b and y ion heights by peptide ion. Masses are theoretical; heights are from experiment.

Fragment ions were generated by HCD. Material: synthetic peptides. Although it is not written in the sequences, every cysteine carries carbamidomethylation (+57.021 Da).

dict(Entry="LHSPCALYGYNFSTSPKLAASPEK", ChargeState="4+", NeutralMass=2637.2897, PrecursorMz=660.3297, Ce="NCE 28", MZ=[147.113, 251.150, 298.136, 333.655, 338.182, 373.208, 390.197, 460.240, 470.777, 471.729, 500.239, 514.293, 531.277, 547.282, 564.817, 595.266, 602.314, 608.333, 620.644, 658.339, 666.303, 681.867, 715.398, 738.888, 767.712, 779.387, 820.420, 848.931, 930.462, 940.546, 942.450, 987.004, 999.472, 1027.578, 1128.626, 1215.658, 1362.726], I=[3, 6, 6, 16, 6, 12, 15, 5, 2, 4, 3, 4, 2, 1, 4, 9, 5, 19, 17, 2, 54, 24, 3, 41, 1, 49, 26, 100, 70, 7, 5, 4, 7, 4, 4, 6, 2], ann=["y1+", "b2+", "b5++", "b6++", "b3+", "y3+", "b7++", "y4+", "y9++", "b8++", "b9++", "y10++", "y5+", "y15+++", "y11++", "b5+", "y6+", "y12++", "y17+++", "y18+++", "b6+", "y13++", "y7+", "y14++", "y21+++", "b7+", "y15++", "y16++", "y17++", "y9+", "b8+", "y18++", "b9+", "y10+", "y11+", "y12+", "y13+"])

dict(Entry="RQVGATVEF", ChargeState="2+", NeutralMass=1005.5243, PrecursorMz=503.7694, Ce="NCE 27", MZ=[166.086, 285.167, 295.129, 307.174, 356.709, 384.235, 394.197, 421.230, 441.257, 512.294, 613.342, 712.410, 841.453], I=[59, 2, 12, 5, 4, 4, 1, 3, 1, 14, 49, 100, 91], ann=["y1+", "b2+", "y2+", "b6++", "b7++", "b3+", "y3+", "b8++", "b4+", "b5+", "b6+", "b7+", "b8+"])

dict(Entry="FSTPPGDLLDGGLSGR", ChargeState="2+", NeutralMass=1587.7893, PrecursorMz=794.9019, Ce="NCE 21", MZ=[232.140, 235.108, 319.172, 336.155, 546.299, 578.801, 627.328, 661.326, 677.852, 702.309, 721.368, 774.410, 815.393, 887.495, 928.477, 1002.521, 1043.504, 1059.543, 1156.596, 1253.648, 1270.631], I=[1, 1, 1, 1, 2, 1, 100, 2, 20, 1, 1, 1, 1, 2, 1, 1, 1, 1, 6, 7, 1], ann=["y2+", "b2+", "y3+", "b3+", "y6+", "y12++", "y13++", "y7+", "y14++", "b7+", "y15++", "y8+", "b8+", "y9+", "b9+", "y10+", "b10+", "y11+", "y12+", "y13+", "b13+"])

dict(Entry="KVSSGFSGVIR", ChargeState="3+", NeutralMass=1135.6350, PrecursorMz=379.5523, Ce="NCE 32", MZ=[175.119, 194.139, 228.171, 266.166, 288.203, 315.203, 387.271, 444.293, 459.256, 531.325, 606.325, 678.393, 750.378], I=[48, 3, 5, 8, 62, 2, 33, 100, 36, 82, 15, 1, 3], ann=["y1+", "y3++", "b2+", "y5++", "y2+", "b3+", "y3+", "y4+", "b5+", "y5+", "b6+", "y6+", "b8+"])

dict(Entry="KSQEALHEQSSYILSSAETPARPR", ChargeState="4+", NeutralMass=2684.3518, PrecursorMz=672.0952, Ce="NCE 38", MZ=[175.119, 216.134, 272.172, 298.685, 349.209, 380.188, 397.711, 413.730, 449.249, 462.233, 473.235, 492.765, 526.262, 536.281, 544.273, 569.778, 592.823, 596.363, 613.294, 649.365, 657.357, 677.008, 694.826, 697.410, 730.896, 738.382, 751.368, 774.412, 794.416, 817.928, 826.453, 853.093, 881.958, 923.458, 946.479, 984.522, 1015.008, 1071.551, 1071.554, 1107.069, 1184.638], I=[35, 13, 33, 17, 54, 7, 31, 7, 12, 23, 6, 25, 18, 73, 12, 11, 100, 39, 15, 58, 48, 21, 20, 21, 34, 10, 17, 39, 22, 63, 12, 14, 56, 22, 64, 11, 30, 27, 27, 7, 9], ann=["y1+", "b2+", "y2+", "y5++", "y6++", "b10+++", "b7++", "y7++", "y8++", "b8++", "b4+", "y9++", "b9++", "y10++", "b5+", "b10++", "y11++", "y5+", "b11++", "y12++", "b6+", "y18+++", "b12++", "y6+", "y13++", "y20+++", "b13++", "y14++", "b7+", "y15++", "y7+", "y23+++", "y16++", "b8+", "y17++", "y9+", "y18++", "y19++", "y10+", "y20++", "y11+"])

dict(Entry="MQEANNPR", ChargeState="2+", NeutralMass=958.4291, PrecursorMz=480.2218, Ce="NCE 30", MZ=[175.119, 260.106, 272.172, 500.258, 571.295, 700.337, 828.396], I=[10, 11, 12, 10, 16, 100, 15], ann=["y1+", "b2+", "y2+", "y4+", "y5+", "y6+", "y7+"])

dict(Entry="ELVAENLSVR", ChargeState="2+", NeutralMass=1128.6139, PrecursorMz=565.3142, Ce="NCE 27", MZ=[175.119, 243.134, 274.187, 342.202, 359.198, 361.219, 394.717, 413.239, 444.251, 474.303, 500.793, 542.282, 588.346, 656.325, 717.389, 769.409, 788.426, 887.495], I=[6, 51, 5, 12, 1, 19, 4, 3, 11, 11, 2, 1, 41, 1, 46, 1, 100, 53], ann=["y1+", "b2+", "y2+", "b3+", "y6++", "y3+", "y7++", "b4+", "y8++", "y4+", "y9++", "b5+", "y5+", "b6+", "y6+", "b7+", "y7+", "y8+"])

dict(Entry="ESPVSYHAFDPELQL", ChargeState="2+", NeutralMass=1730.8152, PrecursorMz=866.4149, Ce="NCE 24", MZ=[132.102, 217.082, 260.160, 314.135, 373.245, 413.203, 500.235, 502.287, 535.269, 599.340, 615.775, 663.298, 680.296, 714.367, 736.838, 758.378, 800.357, 800.868, 801.894, 861.435, 871.394, 932.472, 1018.463, 1069.531, 1133.490, 1230.543, 1232.595, 1319.627, 1359.585, 1418.695, 1472.669, 1515.748, 1600.728], I=[2, 7, 100, 4, 28, 8, 3, 1, 1, 56, 5, 3, 35, 11, 42, 24, 8, 53, 1, 1, 9, 1, 21, 4, 68, 4, 3, 11, 43, 1, 74, 3, 1], ann=["y1+", "b2+", "y2+", "b3+", "y3+", "b4+", "b5+", "y4+", "y9++", "y5+", "b11++", "b6+", "b12++", "y6+", "b13++", "y13++", "b7+", "b14++", "y14++", "y7+", "b8+", "y8+", "b9+", "y9+", "b10+", "b11+", "y10+", "y11+", "b12+", "y12+", "b13+", "y13+", "b14+"])

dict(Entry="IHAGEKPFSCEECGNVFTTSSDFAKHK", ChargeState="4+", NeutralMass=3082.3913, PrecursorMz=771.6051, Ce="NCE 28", MZ=[147.113, 251.150, 284.172, 315.690, 322.187, 440.737, 460.235, 483.304, 508.251, 510.759, 561.283, 572.908, 605.931, 628.790, 630.372, 634.817, 636.346, 684.351, 688.637, 693.311, 745.399, 769.884, 773.327, 801.837, 816.691, 832.431, 849.899, 858.859, 891.385, 902.404, 908.393, 914.420, 919.463, 921.411, 945.090, 978.941, 981.927, 990.776, 1020.511, 1102.473, 1121.559, 1127.530, 1224.533, 1268.627], I=[15, 99, 27, 5, 21, 4, 5, 8, 6, 10, 18, 10, 11, 12, 11, 16, 11, 5, 10, 19, 14, 10, 18, 15, 7, 28, 4, 100, 5, 5, 64, 11, 38, 19, 86, 7, 13, 7, 38, 8, 54, 5, 15, 30], ann=["y1+", "b2+", "y2+", "y5++", "b3+", "b8++", "y8++", "y4+", "b5+", "y9++", "y10++", "b15+++", "b16+++", "b11++", "y5+", "y11++", "b6+", "y12++", "b18+++", "b12++", "y6+", "y14++", "b13++", "b14++", "y21+++", "y7+", "y15++", "b15++", "b24+++", "y23+++", "b16++", "y16++", "y8+", "y24+++", "y25+++", "y17++", "b17++", "y26+++", "y9+", "y19++", "y10+", "b10+", "y21++", "y11+"])

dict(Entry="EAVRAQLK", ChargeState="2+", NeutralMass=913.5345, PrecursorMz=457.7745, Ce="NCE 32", MZ=[147.113, 260.197, 264.150, 393.253, 456.257, 459.293, 527.294, 615.394, 655.352, 714.462, 768.436, 785.499], I=[94, 24, 9, 19, 6, 9, 8, 8, 100, 16, 47, 8], ann=["y1+", "y2+", "b5++", "y7++", "b4+", "y4+", "b5+", "y5+", "b6+", "y6+", "b7+", "y7+"])